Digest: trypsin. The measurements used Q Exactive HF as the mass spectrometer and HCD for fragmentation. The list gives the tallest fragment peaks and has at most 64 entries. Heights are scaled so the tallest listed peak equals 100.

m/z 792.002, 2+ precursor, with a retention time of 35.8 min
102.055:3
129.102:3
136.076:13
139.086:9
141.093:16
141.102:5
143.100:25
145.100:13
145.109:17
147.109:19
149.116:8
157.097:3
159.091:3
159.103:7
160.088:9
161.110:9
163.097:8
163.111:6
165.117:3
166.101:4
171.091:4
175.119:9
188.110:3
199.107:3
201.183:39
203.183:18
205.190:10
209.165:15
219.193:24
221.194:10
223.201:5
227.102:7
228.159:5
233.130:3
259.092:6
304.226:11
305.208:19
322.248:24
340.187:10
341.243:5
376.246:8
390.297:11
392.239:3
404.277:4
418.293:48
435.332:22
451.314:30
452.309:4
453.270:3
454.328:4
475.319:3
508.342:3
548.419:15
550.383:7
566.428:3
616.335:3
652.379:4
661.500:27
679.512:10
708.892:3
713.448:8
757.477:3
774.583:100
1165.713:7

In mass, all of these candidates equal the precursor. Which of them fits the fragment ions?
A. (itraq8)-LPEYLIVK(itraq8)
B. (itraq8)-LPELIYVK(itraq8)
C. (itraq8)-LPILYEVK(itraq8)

Candidate B, (itraq8)-LPELIYVK(itraq8).

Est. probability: 0.99
Fragment matches:
451.31: y1
550.38: y2
713.45: y3
1165.71: y7
418.29: b1
757.48: b4
390.30: a1
102.06: imm. E
136.08: imm. Y